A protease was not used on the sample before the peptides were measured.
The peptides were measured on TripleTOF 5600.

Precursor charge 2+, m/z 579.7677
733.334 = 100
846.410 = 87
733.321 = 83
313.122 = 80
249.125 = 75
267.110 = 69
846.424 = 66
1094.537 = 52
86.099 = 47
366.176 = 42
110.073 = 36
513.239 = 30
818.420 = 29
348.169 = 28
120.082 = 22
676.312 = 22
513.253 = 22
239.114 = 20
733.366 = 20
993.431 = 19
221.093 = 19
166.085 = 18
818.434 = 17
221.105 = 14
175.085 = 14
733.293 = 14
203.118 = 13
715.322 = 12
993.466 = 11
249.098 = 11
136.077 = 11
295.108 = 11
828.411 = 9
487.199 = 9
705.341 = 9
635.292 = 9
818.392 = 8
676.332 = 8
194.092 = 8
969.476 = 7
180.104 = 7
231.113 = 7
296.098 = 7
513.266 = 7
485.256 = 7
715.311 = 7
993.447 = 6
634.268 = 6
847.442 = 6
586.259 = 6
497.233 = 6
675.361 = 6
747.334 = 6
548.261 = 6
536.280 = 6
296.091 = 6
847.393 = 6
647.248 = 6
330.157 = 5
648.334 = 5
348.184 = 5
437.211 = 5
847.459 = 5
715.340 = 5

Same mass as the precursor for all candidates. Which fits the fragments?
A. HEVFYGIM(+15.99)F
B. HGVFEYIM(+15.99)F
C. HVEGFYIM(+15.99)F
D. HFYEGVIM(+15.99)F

Result: A, HEVFYGIM(+15.99)F. Matching the b and y ions to the spectrum gives 10 for A, 6 for B, 7 for C and 7 for D.

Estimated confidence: confident, 99%
Identified fragments: 733.334 is b6, 846.410 is b7, 313.122 is y2, 249.125 is y2-CH4SO, 267.110 is b2, 86.099 is imm L/I, 366.176 is b3, 110.073 is imm H, 513.239 is b4, 818.420 is a7, 348.169 is b3-H2O, 120.082 is imm F, 676.312 is b5, 239.114 is a2, 221.093 is YG internal, 166.085 is y1, 715.322 is b6-H2O, 249.098 is b2-H2O, 136.077 is imm Y, 828.411 is b7-H2O, 993.447 is b8, 497.233 is b8++